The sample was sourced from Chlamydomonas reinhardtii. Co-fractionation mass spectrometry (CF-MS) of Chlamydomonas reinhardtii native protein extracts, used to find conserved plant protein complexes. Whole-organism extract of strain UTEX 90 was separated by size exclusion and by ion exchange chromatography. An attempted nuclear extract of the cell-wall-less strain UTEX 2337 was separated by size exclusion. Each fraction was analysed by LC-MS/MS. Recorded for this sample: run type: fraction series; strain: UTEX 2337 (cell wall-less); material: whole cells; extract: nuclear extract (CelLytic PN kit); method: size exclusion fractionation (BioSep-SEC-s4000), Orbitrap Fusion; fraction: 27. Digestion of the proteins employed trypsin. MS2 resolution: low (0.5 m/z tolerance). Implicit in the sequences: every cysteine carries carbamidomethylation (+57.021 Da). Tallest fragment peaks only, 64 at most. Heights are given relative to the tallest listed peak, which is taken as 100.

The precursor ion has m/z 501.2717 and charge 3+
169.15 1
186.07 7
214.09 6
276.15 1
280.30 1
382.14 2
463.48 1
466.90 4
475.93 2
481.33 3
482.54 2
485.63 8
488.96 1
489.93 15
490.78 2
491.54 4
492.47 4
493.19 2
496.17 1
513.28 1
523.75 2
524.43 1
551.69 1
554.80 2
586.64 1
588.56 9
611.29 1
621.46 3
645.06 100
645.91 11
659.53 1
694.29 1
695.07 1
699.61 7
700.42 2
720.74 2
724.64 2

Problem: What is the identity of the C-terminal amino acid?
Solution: K = lysine.

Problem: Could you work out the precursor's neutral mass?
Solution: M = (m/z − 1.00728) × 3 = 1500.793 Da.

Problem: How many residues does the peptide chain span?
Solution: Length: 13 residues.

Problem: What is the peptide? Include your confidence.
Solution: NVLELAEFEGRPK (confident, 99%)

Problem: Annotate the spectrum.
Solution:
m/z 645.06: y(11)(2+)
m/z 588.56: y(10)(2+)
m/z 186.07: a(2)
m/z 214.09: b(2)